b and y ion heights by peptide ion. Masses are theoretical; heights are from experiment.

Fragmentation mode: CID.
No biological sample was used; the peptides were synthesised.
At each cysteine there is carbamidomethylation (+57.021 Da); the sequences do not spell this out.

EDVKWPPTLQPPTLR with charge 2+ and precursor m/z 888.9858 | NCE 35
288.203  1 y2
344.145  2 b3
389.251  1 y3
463.277  1 y8 2+
472.240  5 b4
477.240  1 b8 2+
486.303  1 y4
560.330  7 y10 2+
583.356  9 y5
646.338  1 b11 2+
653.369  5 y11 2+
658.320  22 b5
711.415  3 y6
717.417  4 y12 2+
745.388  1 b13 2+
755.372  2 b6
766.951  22 y13 2+
801.930  1 b14 2+
824.464  5 y14 2+
824.499  5 y7
852.425  1 b7
925.547  1 y8
953.473  1 b8
1022.599  5 y9
1066.557  1 b9
1119.652  100 y10
1194.615  3 b10
1291.668  1 b11
1305.731  13 y11
1388.721  1 b12
1433.826  1 y12
1602.853  1 b14
1647.922  1 y14

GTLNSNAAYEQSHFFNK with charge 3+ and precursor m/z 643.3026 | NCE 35
261.156  1 y2
272.160  1 b3
346.679  1 y5 2+
386.203  3 b4
408.224  1 y3
454.225  1 y7 2+
473.235  5 b5
518.746  3 y8 2+
555.293  1 y4
587.278  1 b6
600.278  7 y9 2+
635.796  15 y10 2+
658.315  7 b7
671.315  15 y11 2+
692.352  1 y5
728.336  23 y12 2+
729.353  3 b8
760.842  1 b14 2+
771.852  49 y13 2+
779.383  1 y6
828.874  100 y14 2+
834.376  1 b15 2+
885.416  58 y15 2+
891.398  2 b16 2+
892.416  1 b9
907.442  1 y7
1021.458  1 b10
1036.485  1 y8
1149.517  4 b11
1199.548  1 y9
1270.585  1 y10

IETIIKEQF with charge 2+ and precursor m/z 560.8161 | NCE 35
166.086  4 y1
243.134  45 b2
276.145  3 y4 2+
294.145  3 y2
332.687  1 y5 2+
344.182  16 b3
389.229  1 y6 2+
414.247  1 b7 2+
423.187  6 y3
439.753  29 y7 2+
457.266  17 b4
478.277  17 b8 2+
504.274  2 y8 2+
570.350  11 b5
664.366  66 y5
698.445  3 b6
777.451  22 y6
827.487  8 b7
878.498  100 y7
955.546  22 b8
1007.541  3 y8

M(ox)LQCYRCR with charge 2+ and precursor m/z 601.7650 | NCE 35
175.119  25 y1
261.127  40 b2
327.661  20 y4 2+
335.150  54 y2
389.185  27 b3
407.676  30 y5 2+
434.694  27 b6 2+
471.705  42 y6 2+
514.709  48 b7 2+
528.247  74 y7 2+
549.216  100 b4
654.314  38 y4
712.279  32 b5
814.345  45 y5
868.380  37 b6
942.403  30 y6
1028.411  70 b7
1055.487  3 y7

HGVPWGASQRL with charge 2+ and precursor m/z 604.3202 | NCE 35
195.088  12 b2
288.203  1 y2
289.148  1 b5 2+
294.156  24 b3
316.180  1 y6 2+
353.177  1 b7 2+
391.209  1 b4
416.262  1 y3
457.746  10 y8 2+
503.294  2 y4
507.280  6 y9 2+
535.791  1 y10 2+
538.773  6 b10 2+
574.331  2 y5
577.288  3 b5
631.352  5 y6
634.310  1 b6
705.347  2 b7
792.379  1 b8
817.432  2 y7
914.484  100 y8
920.437  1 b9
1013.553  8 y9
1070.574  8 y10
1076.538  1 b10

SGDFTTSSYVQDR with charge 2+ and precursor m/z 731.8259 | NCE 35
260.088  10 b3
290.146  9 y2
384.188  1 y6 2+
407.156  10 b4
418.204  43 y3
478.228  1 y8 2+
508.204  27 b5
517.273  48 y4
528.751  1 y9 2+
602.286  12 y10 2+
609.251  18 b6
680.336  52 y5
688.310  1 y12 2+
696.284  15 b7
767.368  64 y6
783.316  10 b8
854.400  89 y7
946.379  14 b9
955.448  100 y8
1045.447  25 b10
1056.496  64 y9
1173.506  11 b11
1203.564  8 y10
1288.533  5 b12
1318.591  1 y11

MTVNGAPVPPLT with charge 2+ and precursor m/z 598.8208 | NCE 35
233.095  1 b2
233.150  1 y2
330.202  1 y3
332.164  1 b3
427.255  97 y4
446.207  1 b4
503.228  2 b5
526.324  2 y5
574.265  10 b6
623.376  14 y6
671.318  1 b7
694.413  3 y7
751.435  2 y8
770.387  100 b8
865.478  1 y9
867.439  1 b9
964.492  1 b10
964.546  1 y10
1065.594  1 y11
1077.576  3 b11

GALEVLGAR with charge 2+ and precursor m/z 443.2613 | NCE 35
129.066  1 b2
175.119  5 y1
208.634  1 y4 2+
242.150  14 b3
246.156  15 y2
258.169  1 y5 2+
303.178  100 y3
322.690  1 y6 2+
371.193  26 b4
379.232  66 y7 2+
414.751  2 y8 2+
416.262  66 y4
470.261  42 b5
515.330  49 y5
583.345  92 b6
640.366  14 b7
644.373  41 y6
711.404  8 b8
757.457  7 y7
828.494  1 y8

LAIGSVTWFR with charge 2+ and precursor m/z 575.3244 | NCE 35
175.119  2 y1
185.128  12 b2
298.213  10 b3
322.187  15 y2
355.234  6 b4
398.211  1 y6 2+
426.722  1 y7 2+
442.266  8 b5
483.264  100 y8 2+
508.267  21 y3
518.782  4 y9 2+
541.334  16 b6
609.314  50 y4
642.382  7 b7
708.383  19 y5
795.415  22 y6
828.461  6 b8
852.436  74 y7
965.520  41 y8
975.530  3 b9
1036.557  4 y9

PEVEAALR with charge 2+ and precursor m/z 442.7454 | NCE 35
175.119  2 y1
227.103  47 b2
280.164  1 y5 2+
288.203  3 y2
326.171  16 b3
329.698  1 y6 2+
359.240  8 y3
430.277  20 y4
455.214  5 b4
526.251  2 b5
559.320  40 y5
597.288  2 b6
658.388  100 y6
710.372  1 b7
787.431  18 y7

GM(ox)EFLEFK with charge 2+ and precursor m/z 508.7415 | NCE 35
147.113  2 y1
205.064  22 b2
294.181  46 y2
334.107  14 b3
342.192  1 y5 2+
423.224  32 y3
480.231  11 y7 2+
481.175  13 b4
536.308  25 y4
594.259  19 b5
683.376  41 y5
723.302  31 b6
812.419  100 y6
870.370  14 b7

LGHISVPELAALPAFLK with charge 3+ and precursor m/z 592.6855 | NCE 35
204.136  1 y3 2+
211.132  1 b4 2+
239.655  1 y4 2+
260.197  1 y2
288.181  3 y5 2+
304.182  1 b6 2+
308.172  1 b3
344.723  3 y6 2+
352.708  1 b7 2+
380.242  1 y7 2+
407.265  2 y3
415.760  7 y8 2+
417.229  3 b8 2+
421.256  1 b4
472.302  12 y9 2+
473.771  42 b9 2+
478.302  2 y4
508.288  5 b5
509.290  47 b10 2+
536.824  8 y10 2+
544.809  41 b11 2+
575.355  100 y5
585.350  9 y11 2+
601.351  6 b12 2+
607.356  7 b6
634.884  1 y12 2+
649.877  1 b13 2+
678.400  1 y13 2+
688.439  45 y6
704.409  1 b7
734.942  1 y14 2+
758.930  3 b15 2+
759.476  73 y7
803.472  1 y15 2+
815.472  9 b16 2+
830.513  28 y8
833.452  12 b8
943.598  3 y9
946.536  7 b9
1017.573  1 b10
1072.640  1 y10
1088.610  5 b11
1201.694  1 b12

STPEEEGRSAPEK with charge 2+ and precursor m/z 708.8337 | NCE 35
276.155  1 y2
286.140  1 b3
344.193  1 y6 2+
373.208  15 y3
415.182  1 b4
437.225  1 y8 2+
444.245  2 y4
487.215  1 b9 2+
501.746  3 y9 2+
522.733  1 b10 2+
531.277  2 y5
544.225  1 b5
566.267  1 y10 2+
571.260  1 b11 2+
614.794  100 y11 2+
635.781  1 b12 2+
665.318  3 y12 2+
673.268  2 b6
687.378  6 y6
730.289  1 b7
744.400  8 y7
873.442  7 y8
886.390  3 b8
973.422  2 b9
1002.485  7 y9
1044.459  21 b10
1131.528  2 y10
1141.512  1 b11
1228.580  8 y11
1270.555  6 b12